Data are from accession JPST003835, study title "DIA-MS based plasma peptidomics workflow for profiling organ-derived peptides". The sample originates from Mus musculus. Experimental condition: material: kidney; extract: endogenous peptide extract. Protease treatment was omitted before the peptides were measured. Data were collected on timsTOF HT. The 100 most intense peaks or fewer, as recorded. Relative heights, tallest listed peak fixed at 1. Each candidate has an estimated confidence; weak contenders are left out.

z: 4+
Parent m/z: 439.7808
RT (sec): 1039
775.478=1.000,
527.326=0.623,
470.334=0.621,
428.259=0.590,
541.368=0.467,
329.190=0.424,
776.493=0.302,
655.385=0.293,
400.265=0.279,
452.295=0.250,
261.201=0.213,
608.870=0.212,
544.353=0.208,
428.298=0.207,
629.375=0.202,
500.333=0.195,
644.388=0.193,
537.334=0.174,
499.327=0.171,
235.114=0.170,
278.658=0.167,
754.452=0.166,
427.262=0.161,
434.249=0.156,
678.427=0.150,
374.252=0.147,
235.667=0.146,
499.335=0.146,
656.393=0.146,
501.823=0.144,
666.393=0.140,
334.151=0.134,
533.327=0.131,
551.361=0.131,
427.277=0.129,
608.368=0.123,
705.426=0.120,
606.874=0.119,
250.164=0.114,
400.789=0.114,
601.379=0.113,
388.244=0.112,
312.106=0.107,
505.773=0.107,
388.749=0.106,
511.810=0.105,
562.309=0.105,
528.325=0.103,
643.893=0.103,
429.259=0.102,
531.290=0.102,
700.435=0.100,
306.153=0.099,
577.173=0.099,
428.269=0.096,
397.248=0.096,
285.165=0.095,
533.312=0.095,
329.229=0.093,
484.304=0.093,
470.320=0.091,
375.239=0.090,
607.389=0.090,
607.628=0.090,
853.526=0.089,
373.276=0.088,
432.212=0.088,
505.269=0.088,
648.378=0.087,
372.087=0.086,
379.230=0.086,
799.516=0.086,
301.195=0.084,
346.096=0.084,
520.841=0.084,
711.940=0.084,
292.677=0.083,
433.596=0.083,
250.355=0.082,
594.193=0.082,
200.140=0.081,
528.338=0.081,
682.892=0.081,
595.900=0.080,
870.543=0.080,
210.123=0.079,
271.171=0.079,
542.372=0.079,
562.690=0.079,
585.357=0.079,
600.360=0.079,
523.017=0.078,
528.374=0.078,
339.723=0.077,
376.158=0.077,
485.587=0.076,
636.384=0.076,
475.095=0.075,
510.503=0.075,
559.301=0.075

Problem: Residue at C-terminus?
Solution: The residue is lysine (K).

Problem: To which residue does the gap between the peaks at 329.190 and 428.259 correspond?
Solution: Measured gap 99.069 versus residue mass 99.068: a match to valine (V).

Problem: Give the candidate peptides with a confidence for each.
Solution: ATRVVQVVKPHAPLIK (almost certain)

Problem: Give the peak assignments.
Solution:
* 373.276 = y3
* 470.334 = y4
* 235.667 = y4^2
* 541.368 = y5
* 678.427 = y6
* 339.723 = y6^2
* 775.478 = y7
* 388.244 = y7^2
* 452.295 = y8^2
* 501.823 = y9^2
* 551.361 = y10^2
* 329.190 = b3
* 428.259 = b4
* 527.326 = b5
* 655.385 = b6
* 754.452 = b7
* 853.526 = b8
* 427.262 = b8^2
* 608.368 = b11^2
* 643.893 = b12^2
* 537.334 = b15^3
* 606.874 = y11-17^2
* 301.195 = a3
* 400.265 = a4
* 499.335 = a5
* 306.153 = int PHA
* 434.249 = int KPHA
* 629.375 = int PHAPLI
* 388.749 = y7^2 iso1
* 429.259 = b4 iso1
* 528.325 = b5 iso1
* 542.372 = y5 iso1
* 656.393 = b6 iso1

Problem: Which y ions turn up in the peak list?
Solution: y3, y4, y5, y6, y7, y8, y9 and y10.

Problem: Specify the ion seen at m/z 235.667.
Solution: The peak at m/z 235.667 is y4^2: the last 4 residues (PLIK), charge 2+.

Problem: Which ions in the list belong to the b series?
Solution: b3, b4, b5, b6, b7, b8, b11, b12 and b15.